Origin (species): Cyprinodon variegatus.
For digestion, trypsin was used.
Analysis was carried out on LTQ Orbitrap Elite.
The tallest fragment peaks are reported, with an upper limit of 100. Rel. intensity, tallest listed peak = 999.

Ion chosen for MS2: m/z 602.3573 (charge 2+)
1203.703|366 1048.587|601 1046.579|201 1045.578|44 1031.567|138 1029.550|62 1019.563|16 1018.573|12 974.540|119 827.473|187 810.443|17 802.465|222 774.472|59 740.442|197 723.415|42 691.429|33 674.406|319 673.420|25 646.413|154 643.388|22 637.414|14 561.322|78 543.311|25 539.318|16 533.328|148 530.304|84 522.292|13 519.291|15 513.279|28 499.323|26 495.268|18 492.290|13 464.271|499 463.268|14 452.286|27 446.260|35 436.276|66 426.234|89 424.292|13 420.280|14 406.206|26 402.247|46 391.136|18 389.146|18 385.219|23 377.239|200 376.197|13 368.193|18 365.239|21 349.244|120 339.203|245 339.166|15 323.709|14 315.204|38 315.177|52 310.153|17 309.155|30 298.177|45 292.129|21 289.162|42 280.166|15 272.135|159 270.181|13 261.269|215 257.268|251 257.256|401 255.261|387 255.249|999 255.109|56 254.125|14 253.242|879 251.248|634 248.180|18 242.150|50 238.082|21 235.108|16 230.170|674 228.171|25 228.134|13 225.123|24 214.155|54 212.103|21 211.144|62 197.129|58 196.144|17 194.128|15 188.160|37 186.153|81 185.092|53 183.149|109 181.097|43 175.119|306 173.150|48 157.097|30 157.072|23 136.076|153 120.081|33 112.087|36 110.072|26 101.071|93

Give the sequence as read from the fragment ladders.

Charge 2+ and m/z 602.3573 put the neutral mass of the precursor at 1202.700 Da.

y ladder as read from the C-terminus, with water plus a proton (19.018) as the base:
y1 175.119: +156.101 = R
y2 289.162: +114.043 = N
y3 402.247: +113.085 = L/I
y4 530.304: +128.057 = Q
y5 643.388: +113.084 = L/I
y6 740.442: +97.054 = P
y7 827.473: +87.031 = S
Delta mass, final y ion to intact peptide (MH+): 376.23 = F with the terminal +229.16

b-ion series, N-terminus onward, starting at 1.007 (a proton):
b1 377.239: +376.232 = F with the terminal +229.16
b2 464.271: +87.032 = S
b3 561.322: +97.051 = P
b4 674.406: +113.084 = L/I
b5 802.465: +128.059 = Q
From the final b ion to the full peptide (MH+, water subtracted): 383.23 = an open gap

With a calculated mass of 1202.697 Da, (+229.16)-FSPIQINR is the matched peptide. The mass differences alone cannot distinguish L from I.

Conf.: very high
Fragment matches: 101.07 is imm(Q), 112.09 is imm(R-NH3), 120.08 is imm(F), 175.12 is y1, 230.17 is whole tag, 272.14 is y2-NH3, 280.17 is int SPI-H2O, 289.16 is y2, 298.18 is int SPI, 339.20 is int PIQ, 349.24 is a1, 377.24 is b1, 385.22 is y3-NH3, 402.25 is y3, 426.23 is int SPIQ, 436.28 is a2, 446.26 is b2-H2O, 452.29 is int PIQI, 464.27 is b2, 513.28 is y4-NH3, 530.30 is y4, 533.33 is a3, 543.31 is b3-H2O, 561.32 is b3, 643.39 is y5, 646.41 is a4, 674.41 is b4, 723.42 is y6-NH3, 740.44 is y6, 774.47 is a5, 802.47 is b5, 810.44 is y7-NH3, 827.47 is y7, 1203.70 is precursor